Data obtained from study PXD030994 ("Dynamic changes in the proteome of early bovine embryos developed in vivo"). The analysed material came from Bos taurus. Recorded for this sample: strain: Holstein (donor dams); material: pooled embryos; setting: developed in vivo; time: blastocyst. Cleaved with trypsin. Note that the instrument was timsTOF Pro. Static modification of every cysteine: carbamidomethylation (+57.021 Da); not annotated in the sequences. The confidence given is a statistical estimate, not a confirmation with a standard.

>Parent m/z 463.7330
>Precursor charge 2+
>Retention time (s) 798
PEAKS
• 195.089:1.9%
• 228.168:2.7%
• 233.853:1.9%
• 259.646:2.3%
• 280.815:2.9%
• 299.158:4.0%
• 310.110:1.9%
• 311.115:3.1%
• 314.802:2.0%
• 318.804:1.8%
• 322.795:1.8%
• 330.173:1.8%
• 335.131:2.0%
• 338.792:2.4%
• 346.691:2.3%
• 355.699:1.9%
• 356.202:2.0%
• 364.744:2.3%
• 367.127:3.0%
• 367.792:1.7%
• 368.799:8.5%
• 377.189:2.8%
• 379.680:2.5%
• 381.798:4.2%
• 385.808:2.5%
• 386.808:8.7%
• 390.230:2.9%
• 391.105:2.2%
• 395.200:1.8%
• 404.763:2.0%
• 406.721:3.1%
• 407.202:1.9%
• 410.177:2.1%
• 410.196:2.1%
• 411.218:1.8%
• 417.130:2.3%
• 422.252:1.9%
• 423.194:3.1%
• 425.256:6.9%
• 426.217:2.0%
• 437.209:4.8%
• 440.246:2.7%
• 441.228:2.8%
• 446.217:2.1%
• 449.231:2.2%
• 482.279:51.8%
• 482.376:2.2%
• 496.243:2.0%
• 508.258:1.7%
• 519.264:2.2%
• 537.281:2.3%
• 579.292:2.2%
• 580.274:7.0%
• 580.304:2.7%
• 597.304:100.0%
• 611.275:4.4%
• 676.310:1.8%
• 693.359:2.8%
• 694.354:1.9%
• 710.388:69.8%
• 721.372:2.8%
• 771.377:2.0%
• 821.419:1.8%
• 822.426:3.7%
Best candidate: DTLDGHLR
ID confidence: secure
Molecular formula: C38H63N13O14 | Monoisotopic mass: 925.4617 Da | Precursor error: -11.1 ppm | Matched intensity: 65% | Bonds covered: 4 of 7 | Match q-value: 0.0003 | Observed mass: 925.451 Da | Order not shown by the fragments: D1-T2, H6-R8
Peak assignments:
425.256  y3
482.279  y4
597.304  y5
299.158  y5^2
710.388  y6
355.699  y6^2
579.292  y5-H2O
580.274  y5-NH3
693.359  y6-NH3
346.691  y6-H2O^2
310.110  internal DGH
423.194  internal LDGH